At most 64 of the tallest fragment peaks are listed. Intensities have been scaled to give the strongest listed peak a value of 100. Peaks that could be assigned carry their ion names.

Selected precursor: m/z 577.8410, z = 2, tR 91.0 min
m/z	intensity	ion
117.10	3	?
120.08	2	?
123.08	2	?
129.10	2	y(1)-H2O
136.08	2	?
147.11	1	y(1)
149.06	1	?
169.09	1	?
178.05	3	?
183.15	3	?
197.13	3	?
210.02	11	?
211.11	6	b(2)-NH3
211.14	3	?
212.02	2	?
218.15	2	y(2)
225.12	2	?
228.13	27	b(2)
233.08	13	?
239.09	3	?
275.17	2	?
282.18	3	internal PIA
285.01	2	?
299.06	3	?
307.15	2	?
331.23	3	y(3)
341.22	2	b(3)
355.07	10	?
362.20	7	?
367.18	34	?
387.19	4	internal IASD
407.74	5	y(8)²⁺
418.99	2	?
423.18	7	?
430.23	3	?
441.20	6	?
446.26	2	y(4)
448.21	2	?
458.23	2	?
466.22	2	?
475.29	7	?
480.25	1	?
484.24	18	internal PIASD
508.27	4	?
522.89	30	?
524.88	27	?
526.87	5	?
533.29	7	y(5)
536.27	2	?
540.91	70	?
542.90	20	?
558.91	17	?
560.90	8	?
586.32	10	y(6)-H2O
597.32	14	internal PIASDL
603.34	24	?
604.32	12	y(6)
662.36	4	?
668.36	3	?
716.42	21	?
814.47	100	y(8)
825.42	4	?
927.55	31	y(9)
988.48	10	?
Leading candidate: VQLPIASDLAK - 0.99
PTMs: none | Formula: C52H91N13O16 | Calculated mass: 1153.6707 Da | Share of listed intensity explained: 38% | Cleavages seen: 8 of 10 | Species: Chlamydomonas reinhardtii | Residues the ladder does not order: V1-Q2, P4-I5

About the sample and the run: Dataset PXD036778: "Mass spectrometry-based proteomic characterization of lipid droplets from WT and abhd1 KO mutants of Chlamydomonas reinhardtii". Species: Chlamydomonas reinhardtii. Enzymatic digestion was performed using trypsin. The experiment used Q Exactive HF as its mass spectrometer.